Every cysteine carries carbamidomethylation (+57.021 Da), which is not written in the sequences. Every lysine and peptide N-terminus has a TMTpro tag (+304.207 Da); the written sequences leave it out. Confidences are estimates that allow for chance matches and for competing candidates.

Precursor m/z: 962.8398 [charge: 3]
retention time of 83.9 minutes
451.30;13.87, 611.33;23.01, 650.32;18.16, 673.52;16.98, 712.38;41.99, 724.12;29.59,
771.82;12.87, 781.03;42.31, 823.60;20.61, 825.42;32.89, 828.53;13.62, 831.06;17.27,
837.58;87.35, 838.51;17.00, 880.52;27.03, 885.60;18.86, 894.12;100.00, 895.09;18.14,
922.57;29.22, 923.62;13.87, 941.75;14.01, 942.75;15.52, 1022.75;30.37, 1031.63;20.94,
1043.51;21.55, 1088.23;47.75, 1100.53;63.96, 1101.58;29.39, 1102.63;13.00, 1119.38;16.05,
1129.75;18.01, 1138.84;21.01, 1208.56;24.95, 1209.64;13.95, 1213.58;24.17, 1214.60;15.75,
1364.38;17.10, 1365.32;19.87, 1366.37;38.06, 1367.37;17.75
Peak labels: 451.30: y1, 611.33: y2, 712.38: y3, 825.42: y4, 1043.51: y6, 1100.53: y7, 1213.58: y8, 1119.38: y17^2+, 650.32: b3, 880.52: b5, 1208.56: b8, 673.52: b9^2+, 724.12: b10^2+, 781.03: b11^2+, 837.58: b12^2+, 894.12: b13^2+, 922.57: b14^2+, 1031.63: b16^2+, 1088.23: b17^2+, 1138.84: b18^2+, 831.06: y12-18^2+, 828.53: b12-18^2+, 1022.75: b16-18^2+, 1129.75: b18-18^2+, 771.82: b11-18^2+ or y11^2+, 1101.58: y7 isotope, 1209.64: b8 isotope, 1214.60: y8 isotope
Candidate peptides:
#1 TEDMVSQLHTNLLGSMLTCK, 0.99
Modified residues: only the fixed ones
Chemical formula: C110[13C]14H210N28[15N]4O39S3
Calculated monoisotopic mass: 2885.4946 Da
Mass error: +1.0 ppm
Share of listed intensity explained: 79%
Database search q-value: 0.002
Protein: 3-oxoacyl-[acyl-carrier-protein] reductase (CBR4, Q8N4T8)
Protein positions: 97-116
Organism: Homo sapiens
Order not fixed by the main ion series: T1-D3, M4-V5, S6-L8, S15-M16

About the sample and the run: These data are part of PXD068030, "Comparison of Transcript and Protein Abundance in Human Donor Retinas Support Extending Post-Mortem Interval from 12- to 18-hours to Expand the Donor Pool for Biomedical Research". Sample species: Homo sapiens. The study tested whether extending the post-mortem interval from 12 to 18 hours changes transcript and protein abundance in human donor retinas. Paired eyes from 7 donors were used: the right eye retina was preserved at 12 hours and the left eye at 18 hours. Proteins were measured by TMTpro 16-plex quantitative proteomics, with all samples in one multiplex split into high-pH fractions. Conditions of this sample: material: retina (macular punch inferior to fovea); mixed in multiplex: post-mortem interval 12 h and 18 h, 7 donors; fraction: high pH fraction 35% acetonitrile. The proteins underwent trypsin digestion. The mass spectrometer used was Orbitrap Eclipse, with CID as the fragmentation method. Fragment m/z values are accurate only to about 0.5.